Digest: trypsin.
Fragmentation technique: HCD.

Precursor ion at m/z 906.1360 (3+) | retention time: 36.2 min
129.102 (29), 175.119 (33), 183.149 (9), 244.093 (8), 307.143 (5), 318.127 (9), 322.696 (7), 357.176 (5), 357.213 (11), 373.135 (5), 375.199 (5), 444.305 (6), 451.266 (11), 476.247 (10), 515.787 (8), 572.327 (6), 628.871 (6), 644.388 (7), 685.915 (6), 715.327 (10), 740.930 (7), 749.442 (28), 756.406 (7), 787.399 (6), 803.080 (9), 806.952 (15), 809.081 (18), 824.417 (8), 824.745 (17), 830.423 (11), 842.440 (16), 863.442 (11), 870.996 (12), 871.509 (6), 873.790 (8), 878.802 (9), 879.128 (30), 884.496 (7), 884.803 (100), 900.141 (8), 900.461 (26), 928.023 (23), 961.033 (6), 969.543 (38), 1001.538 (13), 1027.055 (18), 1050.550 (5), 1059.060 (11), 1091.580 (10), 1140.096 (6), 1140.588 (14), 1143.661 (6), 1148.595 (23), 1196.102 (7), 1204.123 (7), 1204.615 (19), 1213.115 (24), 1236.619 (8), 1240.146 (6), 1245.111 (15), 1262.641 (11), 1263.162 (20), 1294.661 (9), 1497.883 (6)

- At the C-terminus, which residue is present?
  R (arginine).

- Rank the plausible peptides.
  KVENEDM[+15.9949]NKDQILLEKEAELRR (confidence 0.99)

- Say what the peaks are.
  y1 +R = 175.119; y3 +LR = 444.305; y5 +AE = 644.388; y5++ = 322.696; y7++ +KE = 451.266; y8++ +E = 515.787; y9 +L = 1143.661; y9++ = 572.327; y10++ +L = 628.871; y12 +QI = 1497.883; y12++ = 749.442; y13++ +D = 806.952; y14++ +K = 870.996; y15++ +N = 928.023; y16++ +M[+15.9949] = 1001.538; y17++ +D = 1059.060; y19+++ +NE = 787.399; y20++ +E = 1245.111; y21++ +V = 1294.661; y21+++ = 863.442; b3 +KVE = 357.213; b6 +NED = 715.327; y6-NH3 = 756.406; y7-NH3 = 884.496; y12-NH3++ = 740.930; y16-CH4SO++ = 969.543; y17-CH4SO++ = 1027.055; y17-NH3++ = 1050.550; y20-CH4SO++ = 1213.115; y20-NH3++ = 1236.619; b21-H2O++ = 1262.641; precursor-CH4SO+++ = 884.803; precursor-H2O+++ = 900.141; precursor-NH3+++ = 900.461; internal DQI = 357.176; internal ENE = 373.135